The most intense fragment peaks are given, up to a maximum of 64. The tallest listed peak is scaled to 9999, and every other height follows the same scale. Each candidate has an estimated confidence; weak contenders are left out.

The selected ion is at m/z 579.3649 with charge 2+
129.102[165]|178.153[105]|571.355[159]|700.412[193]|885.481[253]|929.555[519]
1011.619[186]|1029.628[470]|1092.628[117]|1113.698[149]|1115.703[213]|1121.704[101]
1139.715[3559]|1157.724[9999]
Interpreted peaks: 1029.628 y8 | 1011.619 b8 | 129.102 y1-H2O | 1157.724 parent
Top hit: KVRDRVRTK
Confidence in the match: 0.90
Elemental formula: C48H92N20O13
Calculated mass: 1156.7153 Da
Mass error: -0.0 ppm
Bonds covered: 2 of 8
Order taken from the database: V2-T8

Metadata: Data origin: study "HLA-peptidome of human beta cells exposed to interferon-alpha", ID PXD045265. Biological source: Homo sapiens. Enzyme field: none; sample not digested. Run on Q Exactive HF.